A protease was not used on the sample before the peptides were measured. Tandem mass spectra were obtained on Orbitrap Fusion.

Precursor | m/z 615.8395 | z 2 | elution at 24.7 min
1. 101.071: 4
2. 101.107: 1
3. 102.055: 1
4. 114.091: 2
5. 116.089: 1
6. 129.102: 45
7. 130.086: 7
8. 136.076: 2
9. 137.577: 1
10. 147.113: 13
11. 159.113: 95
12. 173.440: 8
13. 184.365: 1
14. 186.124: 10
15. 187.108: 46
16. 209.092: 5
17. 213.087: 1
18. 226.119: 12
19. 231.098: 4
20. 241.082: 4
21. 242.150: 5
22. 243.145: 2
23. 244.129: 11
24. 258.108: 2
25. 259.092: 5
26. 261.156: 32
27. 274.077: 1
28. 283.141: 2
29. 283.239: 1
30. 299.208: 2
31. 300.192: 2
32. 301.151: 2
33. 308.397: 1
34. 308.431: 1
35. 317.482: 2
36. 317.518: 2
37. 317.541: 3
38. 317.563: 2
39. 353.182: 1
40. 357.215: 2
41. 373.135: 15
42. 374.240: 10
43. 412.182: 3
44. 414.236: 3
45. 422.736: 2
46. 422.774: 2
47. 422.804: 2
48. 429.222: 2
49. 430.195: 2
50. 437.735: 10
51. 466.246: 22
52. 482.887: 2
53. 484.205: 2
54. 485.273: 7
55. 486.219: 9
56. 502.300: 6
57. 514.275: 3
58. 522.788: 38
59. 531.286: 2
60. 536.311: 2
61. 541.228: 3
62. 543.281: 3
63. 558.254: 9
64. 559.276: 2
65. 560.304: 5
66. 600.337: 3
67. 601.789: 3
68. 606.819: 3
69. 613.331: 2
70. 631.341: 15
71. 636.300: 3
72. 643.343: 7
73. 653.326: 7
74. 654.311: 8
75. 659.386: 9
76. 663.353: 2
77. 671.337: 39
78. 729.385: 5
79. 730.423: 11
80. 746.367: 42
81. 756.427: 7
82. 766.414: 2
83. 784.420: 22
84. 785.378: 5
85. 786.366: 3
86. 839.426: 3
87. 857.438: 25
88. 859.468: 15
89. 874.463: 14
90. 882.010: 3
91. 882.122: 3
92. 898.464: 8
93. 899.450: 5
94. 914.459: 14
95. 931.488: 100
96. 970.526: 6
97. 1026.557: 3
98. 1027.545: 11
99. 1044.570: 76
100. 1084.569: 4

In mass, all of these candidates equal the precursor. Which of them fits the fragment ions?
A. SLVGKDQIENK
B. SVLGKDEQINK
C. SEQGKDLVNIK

The answer is B, SVLGKDEQINK.

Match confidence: 99%
Annotation: 101.071 Imm-Q | 101.107 Imm-K | 102.055 Imm-E | 129.102 y1-H2O | 130.086 y1-NH3 | 147.113 y1 | 159.113 a2 | 186.124 int(GK) | 187.108 b2 | 242.150 int(QI) | 243.145 y2-H2O | 244.129 y2-NH3 | 258.108 int(EQ) | 261.156 y2 | 299.208 int(LGK) | 300.192 b3 | 301.151 int(GKD) | 357.215 b4 | 373.135 int(DEQ) | 374.240 y3 | 414.236 int(LGKD) | 429.222 b8(2+) | 430.195 int(GKDE) | 437.735 y7(2+) | 466.246 y8(2+) | 485.273 y4-NH3 | 486.219 int(DEQI) | 502.300 y4 | 514.275 y9-NH3(2+) | 522.788 y9(2+) | 600.337 b6 | 613.331 y5-H2O | 631.341 y5 | 729.385 b7 | 746.367 y6 | 839.426 b8-H2O | 857.438 b8 | 874.463 y7 | 914.459 y8-NH3 | 931.488 y8 | 970.526 b9 | 1026.557 y9-H2O | 1027.545 y9-NH3 | 1044.570 y9 | 1084.569 b10